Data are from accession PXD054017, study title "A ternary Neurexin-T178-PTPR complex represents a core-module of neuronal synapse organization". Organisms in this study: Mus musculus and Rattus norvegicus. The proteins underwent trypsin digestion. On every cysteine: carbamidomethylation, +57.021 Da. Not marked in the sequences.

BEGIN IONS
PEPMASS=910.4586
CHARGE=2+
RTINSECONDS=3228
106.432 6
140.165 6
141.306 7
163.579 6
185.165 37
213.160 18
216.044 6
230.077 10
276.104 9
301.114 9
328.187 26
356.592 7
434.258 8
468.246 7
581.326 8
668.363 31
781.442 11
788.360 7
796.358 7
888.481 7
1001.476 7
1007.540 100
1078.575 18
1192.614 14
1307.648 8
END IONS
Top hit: VLDANDNAPEISFSTVK
How sure: very strong
Next best: none close
Mods: none
Molecular formula: C79H126N20O29
Intensity explained: 81%
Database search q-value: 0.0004
Stretches of unproven order: V1-L2, A4-N5, P9-E10, S14-K17
Fragment annotation:
- 185.165: a2
- 213.160: b2
- 230.077: internal ND
- 301.114: internal DAN
- 328.187: b3
- 434.258: y4
- 581.326: y5
- 668.363: y6
- 781.442: y7
- 796.358: b8-NH3
- 1007.540: y9
- 1078.575: y10
- 1192.614: y11
- 1307.648: y12